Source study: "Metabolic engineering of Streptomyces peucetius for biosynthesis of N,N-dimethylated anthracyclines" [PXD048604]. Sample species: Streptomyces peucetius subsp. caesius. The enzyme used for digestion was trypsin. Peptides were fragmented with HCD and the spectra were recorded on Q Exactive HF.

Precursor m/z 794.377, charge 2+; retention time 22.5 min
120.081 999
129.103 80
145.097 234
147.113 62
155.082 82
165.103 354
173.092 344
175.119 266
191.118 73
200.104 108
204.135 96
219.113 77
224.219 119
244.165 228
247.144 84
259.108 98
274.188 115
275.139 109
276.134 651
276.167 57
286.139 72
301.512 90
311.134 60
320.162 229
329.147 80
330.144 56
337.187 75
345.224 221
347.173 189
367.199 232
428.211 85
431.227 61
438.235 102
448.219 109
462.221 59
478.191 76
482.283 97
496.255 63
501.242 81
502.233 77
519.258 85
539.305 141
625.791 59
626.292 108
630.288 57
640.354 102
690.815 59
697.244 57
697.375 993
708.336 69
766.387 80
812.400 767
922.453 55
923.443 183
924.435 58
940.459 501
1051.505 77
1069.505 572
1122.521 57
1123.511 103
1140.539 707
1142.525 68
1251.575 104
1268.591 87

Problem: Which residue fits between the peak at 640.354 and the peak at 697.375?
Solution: The match is glycine (G): gap 57.021, residue mass 57.021.

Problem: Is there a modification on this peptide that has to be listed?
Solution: Yes, it carries deamidation on N8.

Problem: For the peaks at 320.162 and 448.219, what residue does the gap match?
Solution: The gap is 128.057, which matches glutamine (Q), residue mass 128.059.

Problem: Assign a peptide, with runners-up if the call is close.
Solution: TAFQAEQN[Deamidated]GTGHAVR
Conf.: 0.90
Next best: n/a

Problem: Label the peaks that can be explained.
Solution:
mz,ion
120.081,immonium F
697.375,y7
812.400,y8
1140.539,y11
276.134,internal FQ
1069.505,y10
940.459,y9
173.092,b2
175.119,y1
145.097,a2
320.162,b3
345.224,y3
347.173,internal AFQ
923.443,y9-NH3
539.305,y5
274.188,y2
448.219,b4
200.104,internal QA
626.292,y12-NH3++
1251.575,y12-NH3
1123.511,y11-NH3
640.354,y6
482.283,y4
1268.591,y12
519.258,b5
155.082,b2-H2O
501.242,b5-H2O
329.147,internal QAE
219.113,internal AF
502.233,b5-NH3
191.118,internal AF-CO
708.336,y13++
311.134,internal QAE-H2O
462.221,y9-NH3++
625.791,y12-H2O++
630.288,b6-H2O
1122.521,y11-H2O
922.453,y9-H2O

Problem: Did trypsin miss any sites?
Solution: No.

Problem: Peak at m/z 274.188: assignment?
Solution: The peak at m/z 274.188 is the ion y2, which here means the last 2 residues (VR), charge 1+.

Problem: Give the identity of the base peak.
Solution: m/z 120.081 is identified as immonium F, representing the immonium ion of phenylalanine.